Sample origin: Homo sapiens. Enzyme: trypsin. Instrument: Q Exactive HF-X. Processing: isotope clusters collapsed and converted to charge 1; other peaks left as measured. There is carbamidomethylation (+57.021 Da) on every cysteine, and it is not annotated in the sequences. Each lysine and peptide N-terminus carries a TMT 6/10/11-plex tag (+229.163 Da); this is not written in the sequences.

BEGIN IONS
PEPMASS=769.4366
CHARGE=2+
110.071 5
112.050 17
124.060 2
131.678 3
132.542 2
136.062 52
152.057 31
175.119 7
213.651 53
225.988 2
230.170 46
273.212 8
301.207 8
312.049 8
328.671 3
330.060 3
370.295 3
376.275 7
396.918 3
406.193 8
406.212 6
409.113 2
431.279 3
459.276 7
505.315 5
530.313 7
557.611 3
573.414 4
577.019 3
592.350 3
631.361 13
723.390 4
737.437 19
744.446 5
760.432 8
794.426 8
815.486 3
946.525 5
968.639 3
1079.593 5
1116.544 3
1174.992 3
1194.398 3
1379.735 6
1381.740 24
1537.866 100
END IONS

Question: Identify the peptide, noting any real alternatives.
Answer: AGTATLAMSEK (0.99)

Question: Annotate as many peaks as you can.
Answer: 230.170 = tag ion; 273.212 = a1; 301.207 = b1; 376.275 = y1; 431.279 = a3; 459.276 = b3; 505.315 = y2; 530.313 = b4; 592.350 = y3; 631.361 = b5; 723.390 = y4; 744.446 = b6; 760.432 = precursor-H2O++; 794.426 = y5; 815.486 = b7; 946.525 = b8; 1079.593 = y8; 1537.866 = precursor

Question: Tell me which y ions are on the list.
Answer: y1, y2, y3, y4, y5 and y8.

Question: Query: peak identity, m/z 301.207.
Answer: m/z 301.207 is assigned as b1, that is, the first residue (A), charge 1+.

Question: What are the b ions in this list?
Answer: b1, b3, b4, b5, b6, b7 and b8.

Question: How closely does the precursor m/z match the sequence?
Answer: The calculated value is m/z 769.4366, and the resulting error is -0.1 ppm.